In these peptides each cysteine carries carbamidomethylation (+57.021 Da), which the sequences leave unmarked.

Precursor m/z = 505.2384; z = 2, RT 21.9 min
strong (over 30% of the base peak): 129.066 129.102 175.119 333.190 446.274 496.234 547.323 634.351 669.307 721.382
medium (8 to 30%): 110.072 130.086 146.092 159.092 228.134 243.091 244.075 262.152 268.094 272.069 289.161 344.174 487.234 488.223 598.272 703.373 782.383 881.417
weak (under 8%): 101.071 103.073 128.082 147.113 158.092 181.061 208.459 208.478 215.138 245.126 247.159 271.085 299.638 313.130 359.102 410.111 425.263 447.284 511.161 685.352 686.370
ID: QCSSTLASR 99%
PTMs: only the fixed ones
Molecular formula: C38H68N14O16S
Monoisotopic mass: 1008.4658 Da
Precursor error: -3.6 ppm
Share of listed intensity explained: 55%
Bond coverage: 8 of 8
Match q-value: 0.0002
Organism: Homo sapiens
Annotated peaks: y1 = 175.119; y2 = 262.152; y3 = 333.190; y4 = 446.274; y5 = 547.323; y6 = 634.351; y7 = 721.382; y8 = 881.417; y1-NH3 = 158.092; y2-NH3 = 245.126; y7-H2O = 703.373; b2-H2O = 271.085; b2-NH3 = 272.069; b3-NH3 = 359.102; a1 = 101.071; parent-H2O++ = 496.234; int TL = 215.138

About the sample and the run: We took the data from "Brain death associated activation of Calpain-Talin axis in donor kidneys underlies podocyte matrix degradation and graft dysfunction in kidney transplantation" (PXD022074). This sample is of Homo sapiens origin. Experimental condition: run type: fraction series; material: kidney cortex biopsy, pooled; fraction: gel slice 05. The peptides come from proteins digested with trypsin. The data come from Q Exactive HF.